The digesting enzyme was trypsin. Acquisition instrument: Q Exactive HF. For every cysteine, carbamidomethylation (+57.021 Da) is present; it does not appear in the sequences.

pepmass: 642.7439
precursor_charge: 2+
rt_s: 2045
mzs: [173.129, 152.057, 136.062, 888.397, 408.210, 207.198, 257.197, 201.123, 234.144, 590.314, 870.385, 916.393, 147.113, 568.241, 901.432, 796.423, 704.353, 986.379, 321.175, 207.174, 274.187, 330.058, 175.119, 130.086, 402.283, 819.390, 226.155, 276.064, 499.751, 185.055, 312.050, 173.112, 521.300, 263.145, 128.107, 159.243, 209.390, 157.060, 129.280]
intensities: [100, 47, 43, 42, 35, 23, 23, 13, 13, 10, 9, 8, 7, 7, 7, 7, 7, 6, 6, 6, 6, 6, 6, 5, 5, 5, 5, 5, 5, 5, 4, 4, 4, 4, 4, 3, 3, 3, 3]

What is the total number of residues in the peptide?
Length: 11 residues.

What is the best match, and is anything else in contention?
TVS(+79.97)DNS(+79.97)LSSSK
Conf.: strong, 95%

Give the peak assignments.
130.086 = y1-NH3, 147.113 = y1, 173.129 = a2, 201.123 = b2, 234.144 = y2, 321.175 = y3, 408.210 = y4, 521.300 = y5, 590.314 = y6-H3PO4, 704.353 = y7-H3PO4, 819.390 = y8-H3PO4, 986.379 = y9-H3PO4

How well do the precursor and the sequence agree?
The theoretical value, m/z 642.7415, yields a relative error of +3.8 ppm.

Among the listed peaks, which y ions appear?
y1, y2, y3, y4 and y5.